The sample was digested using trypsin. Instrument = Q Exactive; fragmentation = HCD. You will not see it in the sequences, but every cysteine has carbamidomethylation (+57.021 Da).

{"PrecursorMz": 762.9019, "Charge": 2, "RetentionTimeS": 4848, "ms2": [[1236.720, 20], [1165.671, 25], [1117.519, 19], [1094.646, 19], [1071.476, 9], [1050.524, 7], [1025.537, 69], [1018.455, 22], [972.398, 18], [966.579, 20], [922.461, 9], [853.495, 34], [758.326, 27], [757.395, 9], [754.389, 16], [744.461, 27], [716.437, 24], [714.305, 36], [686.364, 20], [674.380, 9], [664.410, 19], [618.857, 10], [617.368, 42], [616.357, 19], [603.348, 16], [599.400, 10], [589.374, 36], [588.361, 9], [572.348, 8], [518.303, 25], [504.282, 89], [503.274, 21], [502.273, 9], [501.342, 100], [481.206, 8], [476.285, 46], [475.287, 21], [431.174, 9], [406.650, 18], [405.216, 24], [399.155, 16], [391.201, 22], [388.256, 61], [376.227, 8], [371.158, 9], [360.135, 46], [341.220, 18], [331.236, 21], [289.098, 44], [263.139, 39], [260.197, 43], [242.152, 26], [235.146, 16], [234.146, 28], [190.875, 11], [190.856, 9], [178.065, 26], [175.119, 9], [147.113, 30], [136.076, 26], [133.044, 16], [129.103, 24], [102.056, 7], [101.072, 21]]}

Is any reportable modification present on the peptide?
The answer is no.

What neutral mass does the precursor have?
1523.789 Da, where the mass equals 2 times (m/z − 1.00728).

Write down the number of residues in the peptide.
The peptide has 13 residues.

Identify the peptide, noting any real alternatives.
1) CQAAQLHLQLQSK 0.99

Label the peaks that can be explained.
  147.113 y1
  234.146 y2
  475.287 y4
  603.348 y5
  716.437 y6
  853.495 y7
  966.579 y8
  1094.646 y9
  1165.671 y10
  1236.720 y11
  618.857 y11++
  289.098 b2
  360.135 b3
  431.174 b4
  922.461 b8
  1050.524 b9
  129.103 y1-H2O
  674.380 y12-NH3++
  133.044 a1
  754.389 precursor-NH3++
  101.072 imm. Q

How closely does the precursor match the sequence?
Computed m/z 762.9012, giving +0.9 ppm error.

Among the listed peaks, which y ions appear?
y1, y2, y4, y5, y6, y7, y8, y9, y10 and y11.

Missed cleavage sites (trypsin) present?
Missed sites: 0.